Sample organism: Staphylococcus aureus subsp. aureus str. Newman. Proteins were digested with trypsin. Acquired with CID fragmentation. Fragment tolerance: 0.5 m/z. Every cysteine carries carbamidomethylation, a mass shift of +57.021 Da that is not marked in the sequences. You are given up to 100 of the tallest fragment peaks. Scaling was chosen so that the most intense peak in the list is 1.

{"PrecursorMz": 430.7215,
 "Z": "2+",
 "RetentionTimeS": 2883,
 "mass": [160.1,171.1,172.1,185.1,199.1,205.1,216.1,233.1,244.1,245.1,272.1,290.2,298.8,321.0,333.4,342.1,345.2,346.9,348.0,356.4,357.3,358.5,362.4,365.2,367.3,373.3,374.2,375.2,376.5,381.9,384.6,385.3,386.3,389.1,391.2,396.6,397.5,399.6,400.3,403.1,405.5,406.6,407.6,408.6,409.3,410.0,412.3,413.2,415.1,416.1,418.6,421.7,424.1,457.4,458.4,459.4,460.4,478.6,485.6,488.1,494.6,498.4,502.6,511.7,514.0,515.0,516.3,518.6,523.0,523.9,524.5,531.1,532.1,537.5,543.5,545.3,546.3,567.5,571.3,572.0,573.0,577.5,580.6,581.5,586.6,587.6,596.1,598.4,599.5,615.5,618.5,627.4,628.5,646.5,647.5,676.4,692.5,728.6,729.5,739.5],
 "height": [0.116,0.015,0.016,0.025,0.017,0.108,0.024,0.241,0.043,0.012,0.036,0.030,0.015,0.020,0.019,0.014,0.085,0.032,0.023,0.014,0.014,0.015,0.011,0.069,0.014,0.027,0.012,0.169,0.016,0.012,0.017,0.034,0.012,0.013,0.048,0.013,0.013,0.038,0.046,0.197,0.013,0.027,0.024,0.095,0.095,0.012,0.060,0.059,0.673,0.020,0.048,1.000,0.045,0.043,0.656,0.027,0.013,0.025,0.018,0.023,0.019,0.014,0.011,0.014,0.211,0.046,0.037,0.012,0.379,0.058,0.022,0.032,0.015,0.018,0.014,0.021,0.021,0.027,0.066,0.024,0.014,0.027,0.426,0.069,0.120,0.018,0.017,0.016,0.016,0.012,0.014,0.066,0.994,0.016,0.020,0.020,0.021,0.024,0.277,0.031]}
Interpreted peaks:
m/z 185.1: y1
m/z 345.2: y2
m/z 458.4: y3
m/z 571.3: y4
m/z 628.5: y5
m/z 729.5: y6
m/z 233.1: b2
m/z 290.2: b3
m/z 403.1: b4
m/z 516.3: b5
m/z 272.1: b3-H2O
m/z 385.3: b4-H2O
m/z 205.1: a2
m/z 375.2: a4
m/z 421.7: precursor-H2O++
m/z 386.3: b4-H2O isotope
m/z 459.4: y3 isotope
Best hit: MTGILCR[Label:13C(6)15N(4)]
ID confidence: confident, 99%
Theoretical neutral mass: 859.4283 Da | Precursor mass error: +0.1 ppm | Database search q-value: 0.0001 | Neutral mass: 859.428 Da | Stretches of unproven order: none